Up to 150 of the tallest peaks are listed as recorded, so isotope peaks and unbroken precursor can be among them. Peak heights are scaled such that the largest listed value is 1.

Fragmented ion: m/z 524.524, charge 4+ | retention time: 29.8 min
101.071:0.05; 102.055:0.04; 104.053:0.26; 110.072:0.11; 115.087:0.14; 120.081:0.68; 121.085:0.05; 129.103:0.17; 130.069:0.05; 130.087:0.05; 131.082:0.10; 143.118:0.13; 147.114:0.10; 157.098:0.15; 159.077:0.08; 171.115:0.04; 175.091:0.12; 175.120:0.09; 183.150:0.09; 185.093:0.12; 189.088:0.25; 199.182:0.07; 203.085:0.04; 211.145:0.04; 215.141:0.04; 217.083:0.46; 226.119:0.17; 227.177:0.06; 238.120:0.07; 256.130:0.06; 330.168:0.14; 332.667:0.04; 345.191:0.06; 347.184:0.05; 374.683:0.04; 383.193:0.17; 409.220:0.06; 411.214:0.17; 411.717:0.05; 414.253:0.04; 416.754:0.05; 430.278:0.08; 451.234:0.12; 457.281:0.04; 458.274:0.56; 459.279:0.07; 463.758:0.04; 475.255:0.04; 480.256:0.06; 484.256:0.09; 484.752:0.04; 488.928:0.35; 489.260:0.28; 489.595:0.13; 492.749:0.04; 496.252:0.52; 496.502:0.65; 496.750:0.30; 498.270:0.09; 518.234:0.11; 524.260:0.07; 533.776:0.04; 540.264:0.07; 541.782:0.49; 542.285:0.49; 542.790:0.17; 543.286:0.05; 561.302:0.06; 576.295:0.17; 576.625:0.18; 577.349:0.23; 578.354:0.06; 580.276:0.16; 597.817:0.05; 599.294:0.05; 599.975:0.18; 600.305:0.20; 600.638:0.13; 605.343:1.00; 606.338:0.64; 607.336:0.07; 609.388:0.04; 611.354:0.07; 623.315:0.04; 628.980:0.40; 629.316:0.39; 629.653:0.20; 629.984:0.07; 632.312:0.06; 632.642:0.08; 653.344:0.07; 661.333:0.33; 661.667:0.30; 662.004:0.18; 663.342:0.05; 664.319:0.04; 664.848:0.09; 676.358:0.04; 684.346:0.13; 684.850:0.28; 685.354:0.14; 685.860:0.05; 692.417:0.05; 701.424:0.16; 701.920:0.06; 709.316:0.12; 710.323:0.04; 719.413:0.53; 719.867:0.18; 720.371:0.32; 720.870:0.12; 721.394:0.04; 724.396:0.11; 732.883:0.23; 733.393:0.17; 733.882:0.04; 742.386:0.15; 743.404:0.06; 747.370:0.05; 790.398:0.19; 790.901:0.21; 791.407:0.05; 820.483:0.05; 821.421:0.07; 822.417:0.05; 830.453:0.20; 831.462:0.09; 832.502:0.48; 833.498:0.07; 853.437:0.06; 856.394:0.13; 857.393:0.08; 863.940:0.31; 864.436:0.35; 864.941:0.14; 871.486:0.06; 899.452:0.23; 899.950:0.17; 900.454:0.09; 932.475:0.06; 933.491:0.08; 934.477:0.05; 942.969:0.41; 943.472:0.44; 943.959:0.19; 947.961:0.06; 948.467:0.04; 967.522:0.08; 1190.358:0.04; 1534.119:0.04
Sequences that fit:
#1 LPSAFDNRPLKFEEFER - high
Elemental formula: C96H143N25O28
Bonds covered: 13 of 16
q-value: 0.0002
From protein: UvrABC system protein B (uvrB, A0A1M6C369)
Residues: 371-387
Measured neutral mass: 2094.067 Da
Peak identities:
mz,ion
120.081,imm. F
496.502,y_16++++ isotope
496.252,y_16++++
943.472,y_15++ isotope
942.969,y_15++
628.980,y_15+++
629.316,y_15+++ isotope
488.928,y_11+++
864.436,y_13++ isotope
661.333,y_16+++
863.940,y_13++
496.750,y_16++++ 2nd isotope
661.667,y_16+++ isotope
489.260,y_11+++ isotope
732.883,y_11++
899.452,y_14++
790.901,y_12++ isotope
629.653,y_15+++ 2nd isotope
600.305,y_14+++ isotope
790.398,y_12++
662.004,y_16+++ 2nd isotope
576.625,y_13+++ isotope
599.975,y_14+++
576.295,y_13+++
899.950,y_14++ isotope
226.119,y_3++
580.276,y_4
864.941,y_13++ 2nd isotope
489.595,y_11+++ 2nd isotope
856.394,y_6
600.638,y_14+++ 2nd isotope
451.234,y_3
709.316,y_5
183.150,a_2
900.454,y_14++ 2nd isotope
175.120,y_1
498.270,b_5-H2O
857.393,y_6 isotope
238.120,int PSA-H2O
629.984,y_15+++ 3rd isotope
611.354,b_11-H2O++
256.130,int PSA
597.817,y_9++
791.407,y_12++ 2nd isotope
121.085,imm. F isotope
211.145,b_2
710.323,y_5 isotope
102.055,imm. E
492.749,y_7++

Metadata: The biological source of the sample is Desulfofundulus sp. TPOSR. Recorded for this sample: strain: TPOSR (DSM 110707); genome: GCF_011393055.1; material: cells; treatment: lactate (20 mM) as electron donor; time: mid-exponential phase. Digestion protease: trypsin. Acquisition details: instrument Orbitrap Exploris 480, fragmentation HCD.